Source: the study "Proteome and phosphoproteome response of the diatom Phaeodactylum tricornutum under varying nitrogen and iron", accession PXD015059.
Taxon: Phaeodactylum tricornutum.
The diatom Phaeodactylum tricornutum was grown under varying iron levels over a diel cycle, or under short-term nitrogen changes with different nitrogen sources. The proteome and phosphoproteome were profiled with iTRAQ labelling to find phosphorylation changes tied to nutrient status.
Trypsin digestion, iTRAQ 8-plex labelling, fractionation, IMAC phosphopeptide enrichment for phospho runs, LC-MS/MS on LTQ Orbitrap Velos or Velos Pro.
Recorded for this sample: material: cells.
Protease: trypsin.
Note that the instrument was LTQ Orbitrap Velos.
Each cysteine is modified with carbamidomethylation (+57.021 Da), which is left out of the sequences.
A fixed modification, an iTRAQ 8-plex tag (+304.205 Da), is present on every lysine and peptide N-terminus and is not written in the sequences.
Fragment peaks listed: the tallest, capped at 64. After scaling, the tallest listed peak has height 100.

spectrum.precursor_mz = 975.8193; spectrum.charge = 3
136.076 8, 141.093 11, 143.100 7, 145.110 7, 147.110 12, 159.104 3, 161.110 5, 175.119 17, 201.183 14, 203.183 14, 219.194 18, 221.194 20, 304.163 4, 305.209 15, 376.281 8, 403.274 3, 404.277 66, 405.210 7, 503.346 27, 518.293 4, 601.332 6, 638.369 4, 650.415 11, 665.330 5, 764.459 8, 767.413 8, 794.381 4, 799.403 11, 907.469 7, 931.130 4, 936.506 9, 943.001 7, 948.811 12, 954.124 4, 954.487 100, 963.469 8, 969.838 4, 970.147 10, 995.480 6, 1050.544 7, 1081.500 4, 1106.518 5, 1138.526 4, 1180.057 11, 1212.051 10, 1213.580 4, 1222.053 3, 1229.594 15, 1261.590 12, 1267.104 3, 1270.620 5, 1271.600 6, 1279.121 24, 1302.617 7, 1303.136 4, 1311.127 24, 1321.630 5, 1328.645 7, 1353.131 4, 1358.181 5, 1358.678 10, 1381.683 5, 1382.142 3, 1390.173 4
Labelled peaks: y1 +R = 175.119; y2 +E = 304.163; y3 +T = 405.210; y4 +L = 518.293; y5 +M[Oxidation] = 665.330; y10 2+ = 799.403; y13 2+ +NYD = 995.480; y15 2+ +GD = 1081.500; y16 2+ +N = 1138.526; y17 2+ +F = 1212.051; y18 2+ +V = 1261.590; b1 +V = 404.277; b2 +V = 503.346; b3 +F = 650.415; b4 +N = 764.459; b6 +GD = 936.506; b7 +N = 1050.544; b9 +YD = 1328.645; y5-CH4SO = 601.332; y10-CH4SO 2+ = 767.413; y16-CH4SO 2+ = 1106.518; y17-CH4SO 2+ = 1180.057; y18-CH4SO 2+ = 1229.594; b17-NH3 2+ = 1303.136; a1 = 376.281; precursor-CH4SO 3+ = 954.487; precursor-NH3 3+ = 970.147; Y immonium = 136.076
Best hit: VVFNGDNYDEENQKM[Oxidation]LTER, probability 99%
Modified residues: oxidation on M15
Molecular formula: C111[13C]14H197N33[15N]2O43S
Error: -2.6 ppm
Matched intensity: 57%
Organism: Phaeodactylum tricornutum
Neutral mass: 2924.436 Da